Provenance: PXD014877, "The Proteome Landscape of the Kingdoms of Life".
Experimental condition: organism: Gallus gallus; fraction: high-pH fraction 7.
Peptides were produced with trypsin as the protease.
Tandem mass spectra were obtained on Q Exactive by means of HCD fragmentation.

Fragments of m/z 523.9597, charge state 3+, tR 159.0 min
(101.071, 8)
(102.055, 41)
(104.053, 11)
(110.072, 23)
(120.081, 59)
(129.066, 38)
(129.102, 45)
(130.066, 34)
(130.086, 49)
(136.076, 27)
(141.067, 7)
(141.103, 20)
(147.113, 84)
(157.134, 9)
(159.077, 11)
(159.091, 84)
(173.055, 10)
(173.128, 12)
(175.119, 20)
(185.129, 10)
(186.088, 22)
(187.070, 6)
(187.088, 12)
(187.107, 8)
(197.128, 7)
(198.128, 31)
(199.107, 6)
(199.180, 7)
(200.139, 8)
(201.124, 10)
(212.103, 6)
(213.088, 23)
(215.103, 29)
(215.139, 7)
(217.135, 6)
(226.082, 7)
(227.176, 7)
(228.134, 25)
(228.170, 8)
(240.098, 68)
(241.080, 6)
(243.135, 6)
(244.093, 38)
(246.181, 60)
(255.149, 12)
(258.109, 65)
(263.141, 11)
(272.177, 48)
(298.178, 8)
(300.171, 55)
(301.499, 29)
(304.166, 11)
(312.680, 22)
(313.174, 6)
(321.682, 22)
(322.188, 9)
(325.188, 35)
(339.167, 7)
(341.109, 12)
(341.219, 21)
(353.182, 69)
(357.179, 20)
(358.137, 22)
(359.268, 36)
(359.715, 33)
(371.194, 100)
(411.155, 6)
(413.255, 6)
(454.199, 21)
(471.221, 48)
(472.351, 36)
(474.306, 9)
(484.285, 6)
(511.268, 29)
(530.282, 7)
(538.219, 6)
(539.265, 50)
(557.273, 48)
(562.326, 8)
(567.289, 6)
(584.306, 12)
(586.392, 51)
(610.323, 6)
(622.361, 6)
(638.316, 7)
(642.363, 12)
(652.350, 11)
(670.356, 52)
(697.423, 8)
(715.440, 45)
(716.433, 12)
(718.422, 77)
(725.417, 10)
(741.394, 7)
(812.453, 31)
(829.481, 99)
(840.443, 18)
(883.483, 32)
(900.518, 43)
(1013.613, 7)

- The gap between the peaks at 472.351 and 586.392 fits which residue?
  Peak-to-peak difference 114.041; matches asparagine (N), residue mass 114.043.

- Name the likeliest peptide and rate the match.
  EQLWLANENLIVK
Reliability: 99%

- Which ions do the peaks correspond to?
  147.113 y1
246.181 y2
359.268 y3
472.351 y4
586.392 y5
715.440 y6
829.481 y7
900.518 y8
258.109 b2
371.194 b3
557.273 b4
670.356 b5
741.394 b6
129.102 y1-18
130.086 y1-17
228.170 y2-18
697.423 y6-18
812.453 y7-17
883.483 y8-17
240.098 b2-18
241.080 b2-17
353.182 b3-18
539.265 b4-18
652.350 b5-18
102.055 a1
642.363 a5
157.134 internal LA-28
185.129 internal LA
186.088 internal AN
199.180 internal LI-28
200.139 internal NL-28
226.082 internal NE-18
227.176 internal LI
228.134 internal NL
244.093 internal NE
272.177 internal LW-28
300.171 internal LW
339.167 internal ENL-18
341.219 internal NLI
357.179 internal ENL
358.137 internal NEN
413.255 internal LWL
471.221 internal NENL
101.071 immonium Q
159.091 immonium W

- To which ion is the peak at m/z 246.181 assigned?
  The peak at m/z 246.181 belongs to y2, i.e. the last 2 residues (VK), charge 1+.

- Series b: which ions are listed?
  b2, b3, b4, b5 and b6.

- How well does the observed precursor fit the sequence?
  Error in ppm: +0.7 (calculated m/z 523.9594).